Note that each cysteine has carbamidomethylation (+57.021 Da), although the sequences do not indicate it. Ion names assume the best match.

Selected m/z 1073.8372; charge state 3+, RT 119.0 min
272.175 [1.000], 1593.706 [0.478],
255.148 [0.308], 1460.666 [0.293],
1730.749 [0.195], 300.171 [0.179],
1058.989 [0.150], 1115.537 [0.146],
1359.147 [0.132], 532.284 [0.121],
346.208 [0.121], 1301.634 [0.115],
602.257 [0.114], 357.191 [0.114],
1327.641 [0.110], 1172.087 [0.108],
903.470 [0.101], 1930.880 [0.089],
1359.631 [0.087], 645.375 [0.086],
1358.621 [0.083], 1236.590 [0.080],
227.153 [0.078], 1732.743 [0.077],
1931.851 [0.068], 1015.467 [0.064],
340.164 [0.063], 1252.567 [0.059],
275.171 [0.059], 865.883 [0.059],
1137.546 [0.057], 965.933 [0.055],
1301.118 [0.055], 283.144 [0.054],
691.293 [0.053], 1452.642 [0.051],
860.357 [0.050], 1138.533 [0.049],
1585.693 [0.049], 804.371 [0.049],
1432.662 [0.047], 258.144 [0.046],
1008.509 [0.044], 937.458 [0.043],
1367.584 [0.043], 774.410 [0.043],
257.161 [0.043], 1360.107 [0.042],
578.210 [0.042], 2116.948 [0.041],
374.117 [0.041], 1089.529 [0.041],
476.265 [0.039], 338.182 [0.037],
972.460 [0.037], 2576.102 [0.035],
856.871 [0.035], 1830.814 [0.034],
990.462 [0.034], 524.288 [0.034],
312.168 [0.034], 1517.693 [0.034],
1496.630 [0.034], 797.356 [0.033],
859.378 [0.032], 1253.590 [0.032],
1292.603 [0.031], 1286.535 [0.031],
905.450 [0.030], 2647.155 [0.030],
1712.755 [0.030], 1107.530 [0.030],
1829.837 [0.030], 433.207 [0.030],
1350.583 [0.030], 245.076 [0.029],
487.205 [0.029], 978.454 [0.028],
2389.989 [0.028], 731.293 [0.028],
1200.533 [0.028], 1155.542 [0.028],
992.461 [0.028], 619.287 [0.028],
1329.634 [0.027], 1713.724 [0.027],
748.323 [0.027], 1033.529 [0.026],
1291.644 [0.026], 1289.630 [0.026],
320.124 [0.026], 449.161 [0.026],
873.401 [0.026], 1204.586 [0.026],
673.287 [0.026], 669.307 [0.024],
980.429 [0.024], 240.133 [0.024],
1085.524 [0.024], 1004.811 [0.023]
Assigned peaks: a2 = 272.175; y13 = 1593.706; y25(2+) = 1460.666; y14 = 1730.749; b2 = 300.171; y18(2+) = 1058.989; y19(2+) = 1115.537; y4 = 532.284; y3 = 346.208; b3 = 357.191; y20(2+) = 1172.087; y16 = 1930.880; y5 = 645.375; y23(2+) = 1358.621; y21(2+) = 1236.590; y17(2+) = 1015.467; y10 = 1252.567; y2 = 275.171; y14(2+) = 865.883; y9 = 1137.546; y16(2+) = 965.933; y22(2+) = 1301.118; y2-NH3 = 258.144; y8 = 1008.509; y7 = 937.458; y11 = 1367.584; y6 = 774.410; y2-H2O = 257.161; y18 = 2116.948; int(DEE) = 374.117; int(TVH) = 338.182; b8-H2O = 972.460; y14-H2O(2+) = 856.871; b8 = 990.462; y12 = 1496.630; y13(2+) = 797.356; b7-H2O = 859.378; y22-NH3(2+) = 1292.603; y14-H2O = 1712.755; y15 = 1829.837; int(IGFD) = 433.207; y11-NH3 = 1350.583; int(DE) = 245.076; b5 = 619.287; y14-NH3 = 1713.724; b6 = 748.323; b11 = 1289.630; int(GFD) = 320.124; int(GFDE) = 449.161; b9-H2O = 1085.524
Proposed peptide: WIGFDEELLSVTVHPEDDEAYELWAQK, highly likely
Formula: C148H211N33O48; Theoretical neutral mass: 3218.5084 Da; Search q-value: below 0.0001; Precursor neutral mass: 3218.490 Da

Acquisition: Species: Bacillus atrophaeus ATCC 9372. The sample: strain: ATCC 9372; material: spores; extract: SDS-PAGE single band, trypsin digest. Digestion enzyme: trypsin. The measurements were made on Q Exactive HF.